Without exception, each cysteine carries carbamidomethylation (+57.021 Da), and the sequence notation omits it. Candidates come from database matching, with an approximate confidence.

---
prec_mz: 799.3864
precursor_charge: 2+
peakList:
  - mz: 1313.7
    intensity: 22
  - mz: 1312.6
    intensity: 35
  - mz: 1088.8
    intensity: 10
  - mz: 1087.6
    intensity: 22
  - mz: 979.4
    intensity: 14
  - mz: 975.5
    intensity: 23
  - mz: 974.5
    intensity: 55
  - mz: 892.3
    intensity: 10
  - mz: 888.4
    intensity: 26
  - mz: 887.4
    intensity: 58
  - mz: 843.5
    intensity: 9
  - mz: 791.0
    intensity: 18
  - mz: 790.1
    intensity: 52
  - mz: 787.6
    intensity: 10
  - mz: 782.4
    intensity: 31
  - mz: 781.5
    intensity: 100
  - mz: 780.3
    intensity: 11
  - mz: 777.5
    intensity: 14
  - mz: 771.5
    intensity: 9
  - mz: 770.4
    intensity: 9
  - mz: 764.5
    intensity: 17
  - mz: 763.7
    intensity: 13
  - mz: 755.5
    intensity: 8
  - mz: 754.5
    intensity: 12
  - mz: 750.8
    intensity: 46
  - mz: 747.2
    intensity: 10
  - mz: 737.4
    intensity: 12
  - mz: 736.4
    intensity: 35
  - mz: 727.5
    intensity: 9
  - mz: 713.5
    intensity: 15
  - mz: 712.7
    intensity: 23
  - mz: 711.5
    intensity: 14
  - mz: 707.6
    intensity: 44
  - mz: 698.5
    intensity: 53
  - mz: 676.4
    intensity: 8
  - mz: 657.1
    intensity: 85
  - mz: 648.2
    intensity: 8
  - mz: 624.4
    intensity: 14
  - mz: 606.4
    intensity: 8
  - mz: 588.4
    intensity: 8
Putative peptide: PSTPQLSPQEEQEK
Posterior probability: 0.99
Calculated monoisotopic mass: 1596.7631 Da
Mass error: -3.1 ppm
Cleavages seen: 6 of 13
Precursor neutral mass: 1596.758 Da
Labelled peaks:
606.4	b6-18
624.4	b6
657.1	y11^2
707.6	y12^2
711.5	b7
750.8	y13^2
790.1	precursor-18^2
887.4	y7
888.4	y7 iso1
974.5	y8
975.5	y8 iso1
1087.6	y9
1312.6	y11
1313.7	y11 iso1

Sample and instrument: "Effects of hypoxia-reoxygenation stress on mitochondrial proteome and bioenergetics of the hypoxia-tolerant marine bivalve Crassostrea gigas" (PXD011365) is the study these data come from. Sample source (organism): Magallana gigas. Recorded for this sample: material: gill mitochondria; extract: phosphoprotein-enriched mitochondrial proteins. Protease: trypsin. MS2 resolution: low (0.5 m/z tolerance).